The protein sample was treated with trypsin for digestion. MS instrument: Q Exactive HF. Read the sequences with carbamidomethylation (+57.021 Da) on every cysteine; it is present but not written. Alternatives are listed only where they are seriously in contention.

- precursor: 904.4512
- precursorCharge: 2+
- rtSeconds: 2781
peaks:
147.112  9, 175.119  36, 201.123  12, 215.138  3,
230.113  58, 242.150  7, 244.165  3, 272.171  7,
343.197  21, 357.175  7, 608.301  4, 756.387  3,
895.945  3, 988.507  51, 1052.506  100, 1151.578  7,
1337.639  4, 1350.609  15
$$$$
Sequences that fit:
  TQLQDAVPM(ox)TVGQEFK - fairly confident
Elemental formula: C78H126N20O27S
Monoisotopic mass: 1806.8822 Da
Mass error: +3.1 ppm
Matched intensity: 81%
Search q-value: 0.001
Neutral mass: 1806.888 Da
Assigned peaks: {"1052.506": "y9", "230.113": "b2", "988.507": "y9-CH4SO", "343.197": "b3", "201.123": "int(TV)", "147.112": "y1", "1151.578": "y10", "242.150": "int(QL)", "357.175": "int(LQD)", "608.301": "y5", "1337.639": "y12", "756.387": "b7"}